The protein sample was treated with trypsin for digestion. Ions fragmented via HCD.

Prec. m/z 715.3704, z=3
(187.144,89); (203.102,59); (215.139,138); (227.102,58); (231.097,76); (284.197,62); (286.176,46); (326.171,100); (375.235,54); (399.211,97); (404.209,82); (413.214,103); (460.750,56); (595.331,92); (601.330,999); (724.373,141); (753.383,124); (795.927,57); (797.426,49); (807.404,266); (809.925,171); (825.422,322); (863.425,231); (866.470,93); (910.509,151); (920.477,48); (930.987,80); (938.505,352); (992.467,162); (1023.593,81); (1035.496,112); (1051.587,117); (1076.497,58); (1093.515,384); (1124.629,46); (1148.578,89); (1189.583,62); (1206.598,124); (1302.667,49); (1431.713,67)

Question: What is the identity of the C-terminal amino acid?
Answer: Arginine, R.

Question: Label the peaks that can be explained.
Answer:
187.144 internal TI-28
203.102 internal ET-28
215.139 internal TI
227.102 internal PE
231.097 internal ET
326.171 internal PVE
375.235 y3
399.211 b3
404.209 b7-18^2+
413.214 b7^2+
460.750 b8-18^2+
595.331 b5
601.330 y5
724.373 b6
797.426 a7
807.404 b7-18
825.422 b7
863.425 y7
910.509 a8
938.505 b8
992.467 y8
1023.593 a9
1051.587 b9
1076.497 y9-17
1093.515 y9
1189.583 y10-17
1206.598 y10
1302.667 y11-17

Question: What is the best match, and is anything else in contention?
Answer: NRQPVETIITEFDPETVR (99%)

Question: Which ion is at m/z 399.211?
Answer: m/z: 399.211 | Ion: b3 | Description: the first 3 residues (NRQ), charge 1+

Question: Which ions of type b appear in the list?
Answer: b3, b5, b6, b7, b8 and b9.

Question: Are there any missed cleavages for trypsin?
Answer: The number of missed sites is 1: after R2.